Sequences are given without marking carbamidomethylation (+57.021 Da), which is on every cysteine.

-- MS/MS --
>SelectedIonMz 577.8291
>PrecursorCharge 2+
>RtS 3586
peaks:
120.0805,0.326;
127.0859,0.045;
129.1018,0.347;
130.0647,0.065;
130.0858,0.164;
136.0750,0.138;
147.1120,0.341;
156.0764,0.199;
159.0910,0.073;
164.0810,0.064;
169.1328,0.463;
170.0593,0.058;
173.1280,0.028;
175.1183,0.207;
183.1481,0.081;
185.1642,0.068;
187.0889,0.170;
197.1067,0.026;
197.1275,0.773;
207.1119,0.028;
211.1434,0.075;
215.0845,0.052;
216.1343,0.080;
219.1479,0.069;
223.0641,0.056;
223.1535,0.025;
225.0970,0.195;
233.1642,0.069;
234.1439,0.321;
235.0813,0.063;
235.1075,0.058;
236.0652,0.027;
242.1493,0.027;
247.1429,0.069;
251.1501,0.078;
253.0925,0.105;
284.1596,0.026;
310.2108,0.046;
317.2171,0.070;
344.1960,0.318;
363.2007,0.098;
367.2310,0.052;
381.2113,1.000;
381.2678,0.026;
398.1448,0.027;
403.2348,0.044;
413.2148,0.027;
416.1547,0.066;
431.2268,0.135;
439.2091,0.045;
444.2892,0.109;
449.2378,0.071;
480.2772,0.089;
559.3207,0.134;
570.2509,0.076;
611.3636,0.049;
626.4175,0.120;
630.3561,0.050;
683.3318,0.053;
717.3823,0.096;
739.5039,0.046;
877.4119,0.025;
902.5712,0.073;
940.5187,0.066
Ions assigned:
ion	m/z
y1-H2O	129.1018
y1-NH3	130.0858
imm(Y)	136.0750
y1	147.1120
a2	225.0970
b2-H2O	235.0813
b2-NH3	236.0652
b2	253.0925
y3	317.2171
b3-H2O	398.1448
b3	416.1547
y6	626.4175
y7	739.5039
y8	902.5712
Best hit: N[Deamidated]HYIPLVGIK (prob. 0.99)
Modified residues: deamidation on N1; Theoretical neutral mass: 1153.6495 Da; Precursor error: -5.1 ppm; Bond coverage: 5 of 9; Source protein: Deubiquitinating protein VCPIP1 (Vcpip1, Q8CDG3); Organism: Mus musculus; Residues the ladder does not order: N1-H2, P5-V7, G8-I9

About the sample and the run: The specimen is from Mus musculus. Digested with trypsin. Precursors were fragmented using HCD; instrument: Q Exactive HF.